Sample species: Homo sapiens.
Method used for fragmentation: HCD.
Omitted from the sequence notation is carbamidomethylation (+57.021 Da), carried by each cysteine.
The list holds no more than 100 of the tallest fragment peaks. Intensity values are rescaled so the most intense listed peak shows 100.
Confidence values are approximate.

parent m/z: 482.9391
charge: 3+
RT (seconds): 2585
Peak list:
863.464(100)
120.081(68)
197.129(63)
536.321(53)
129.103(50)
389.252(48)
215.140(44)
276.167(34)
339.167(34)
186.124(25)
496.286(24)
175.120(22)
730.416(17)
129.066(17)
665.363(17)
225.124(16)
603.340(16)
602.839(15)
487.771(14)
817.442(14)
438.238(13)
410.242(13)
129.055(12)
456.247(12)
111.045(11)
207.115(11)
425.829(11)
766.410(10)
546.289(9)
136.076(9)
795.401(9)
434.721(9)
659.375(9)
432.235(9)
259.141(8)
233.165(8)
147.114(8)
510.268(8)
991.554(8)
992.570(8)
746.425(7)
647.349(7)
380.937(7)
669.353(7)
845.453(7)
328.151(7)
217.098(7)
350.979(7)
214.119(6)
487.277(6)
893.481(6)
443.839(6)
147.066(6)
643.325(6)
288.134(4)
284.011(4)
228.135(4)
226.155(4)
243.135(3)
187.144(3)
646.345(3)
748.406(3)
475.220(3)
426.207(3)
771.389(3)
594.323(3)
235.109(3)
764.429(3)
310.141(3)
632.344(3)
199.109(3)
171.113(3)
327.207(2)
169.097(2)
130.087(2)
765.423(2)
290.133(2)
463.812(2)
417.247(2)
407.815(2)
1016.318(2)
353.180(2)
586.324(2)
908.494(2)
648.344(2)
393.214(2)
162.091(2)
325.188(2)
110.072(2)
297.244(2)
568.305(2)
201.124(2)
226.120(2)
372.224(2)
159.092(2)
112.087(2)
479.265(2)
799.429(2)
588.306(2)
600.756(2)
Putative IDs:
1. EINVKPTEFITR [0.99]
Mods: none
Formula: C65H107N17O20
Monoisotopic mass: 1445.7878 Da
Mass error: +5.3 ppm
Backbone bonds with an ion: 10 of 11
From protein: Basic helix-loop-helix ARNT-like protein 2 (BMAL2, Q8WYA1)
Position in protein: 363-374
Explained peaks: y1 at 175.120 | y2 at 276.167 | y3 at 389.252 | y4 at 536.321 | y5 at 665.363 | y6 at 766.410 | y7 at 863.464 | y7(2+) at 432.235 | y8 at 991.554 | y8(2+) at 496.286 | y10(2+) at 602.839 | y11(2+) at 659.375 | b2 at 243.135 | b4 at 456.247 | b10(2+) at 586.324 | y2-17 at 259.141 | y3-17 at 372.224 | y3-18(2+) at 186.124 | y5-18 at 647.349 | y6-18 at 748.406 | y7-18 at 845.453 | y8-18(2+) at 487.277 | y8-17(2+) at 487.771 | y10-17(2+) at 594.323 | b2-18 at 225.124 | b3-18 at 339.167 | b4-18 at 438.238 | b7-18 at 764.429 | b7-17 at 765.423 | b8-18 at 893.481 | a2 at 215.140 | internal-PT-28 at 171.113 | internal-PT at 199.109 | internal-NV at 214.119 | internal-KP at 226.155 | internal-IN at 228.135 | internal-PTE-18 at 310.141 | internal-PTE at 328.151 | internal-PTEF at 475.220 | internal-PTEFI at 588.306 | imm(R-17) at 112.087 | imm(F) at 120.081 | y10(2+) isotope at 603.340